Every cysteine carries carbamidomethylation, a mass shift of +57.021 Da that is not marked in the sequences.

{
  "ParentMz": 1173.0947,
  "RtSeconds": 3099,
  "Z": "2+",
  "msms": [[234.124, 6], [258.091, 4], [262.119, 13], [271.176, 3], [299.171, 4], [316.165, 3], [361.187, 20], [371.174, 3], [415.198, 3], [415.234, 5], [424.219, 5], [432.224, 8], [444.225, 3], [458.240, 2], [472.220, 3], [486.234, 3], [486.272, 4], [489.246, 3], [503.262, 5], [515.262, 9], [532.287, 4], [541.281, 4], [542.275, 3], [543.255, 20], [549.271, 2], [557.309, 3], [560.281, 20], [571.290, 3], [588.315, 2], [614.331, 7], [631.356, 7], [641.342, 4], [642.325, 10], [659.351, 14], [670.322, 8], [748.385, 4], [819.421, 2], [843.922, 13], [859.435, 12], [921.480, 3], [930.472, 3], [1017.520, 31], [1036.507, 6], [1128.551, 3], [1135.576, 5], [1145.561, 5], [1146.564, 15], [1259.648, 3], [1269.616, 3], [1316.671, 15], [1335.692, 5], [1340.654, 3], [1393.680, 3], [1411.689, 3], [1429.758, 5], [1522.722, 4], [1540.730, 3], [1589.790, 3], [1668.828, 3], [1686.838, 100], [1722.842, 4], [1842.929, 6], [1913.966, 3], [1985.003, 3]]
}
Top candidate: NFVAAGVPCLGIEPTASTAAAAEK
Est. probability: 99%
Next best: none in contention
Molecular formula: C102H165N27O34S | Monoisotopic mass: 2344.1733 Da | Mass error: +0.7 ppm | Intensity explained: 77% | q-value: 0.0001 | Protein: Slr1610 protein (slr1610, P72888) | Location: 141-164 | Precursor neutral mass: 2344.175 Da | Stretches of unproven order: N1-F2, P14-T15, S17-K24
Marked peaks: 234.124 [a2]; 258.091 [internal-PC]; 262.119 [b2]; 299.171 [internal-VAAG]; 361.187 [b3]; 371.174 [internal-PCL]; 415.198 [b4-NH3]; 432.224 [b4]; 444.225 [internal-CLGI]; 486.234 [b5-NH3]; 503.262 [b5]; 532.287 [a6]; 541.281 [internal-PCLGI]; 542.275 [b6-H2O]; 543.255 [b6-NH3]; 560.281 [b6]; 631.356 [a7]; 641.342 [b7-H2O]; 642.325 [b7-NH3]; 659.351 [b7]; 670.322 [internal-PCLGIE]; 748.385 [y8]; 819.421 [y9]; 843.922 [y17++]; 1017.520 [y11]; 1128.551 [y12-H2O]; 1146.564 [y12]; 1259.648 [y13]; 1316.671 [y14]; 1429.758 [y15]; 1589.790 [y16]; 1668.828 [y17-H2O]; 1686.838 [y17]; 1842.929 [y19]; 1913.966 [y20]; 1985.003 [y21]

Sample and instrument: This one is from Synechocystis sp. PCC 6803 substr. GT-I. Protein cleavage by trypsin. The measurements used Q Exactive HF as the mass spectrometer and HCD for fragmentation.